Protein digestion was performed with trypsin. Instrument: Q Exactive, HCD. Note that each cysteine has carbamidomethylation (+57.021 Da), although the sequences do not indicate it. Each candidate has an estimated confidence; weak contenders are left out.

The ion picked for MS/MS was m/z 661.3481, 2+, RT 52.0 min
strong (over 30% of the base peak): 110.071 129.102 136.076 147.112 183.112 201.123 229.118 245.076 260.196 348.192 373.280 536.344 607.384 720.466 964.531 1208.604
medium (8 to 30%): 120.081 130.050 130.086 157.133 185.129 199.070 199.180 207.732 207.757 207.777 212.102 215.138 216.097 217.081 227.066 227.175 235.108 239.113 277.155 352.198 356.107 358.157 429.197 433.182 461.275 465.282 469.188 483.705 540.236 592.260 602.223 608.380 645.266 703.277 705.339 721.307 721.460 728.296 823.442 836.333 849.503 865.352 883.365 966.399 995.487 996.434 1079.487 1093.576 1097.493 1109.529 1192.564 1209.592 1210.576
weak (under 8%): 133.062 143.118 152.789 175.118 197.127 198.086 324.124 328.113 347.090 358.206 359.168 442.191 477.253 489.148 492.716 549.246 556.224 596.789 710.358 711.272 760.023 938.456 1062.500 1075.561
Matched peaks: 147.112 [y1+ +K] | 260.196 [y2+ +L] | 373.280 [y3+ +L] | 536.344 [y4+ +Y] | 607.384 [y5+ +A] | 720.466 [y6+ +I] | 849.503 [y7+ +E] | 964.531 [y8+ +N(deam)] | 1093.576 [y9+ +E] | 1208.604 [y10+ +D] | 229.118 [b2+ +ID] | 358.157 [b3+ +E] | 602.223 [b5+ +N(deam)E] | 1062.500 [b9+] | 129.102 [y1-H2O+] | 130.086 [y1-NH3+] | 1075.561 [y9-H2O+] | 201.123 [a2+] | 348.192 [internal-IAY] | 429.197 [internal-N(deam)EIA] | 461.275 [internal-IAYL] | 489.148 [internal-DEN(deam)E] | 136.076 [imm(Y)]
Possible identities: {"IDEN(deam)EIAYLLK": "99%"}
Modified residues: deamidation on N4; Formula: C60H96N12O21; Backbone bonds with an ion: 10 of 10; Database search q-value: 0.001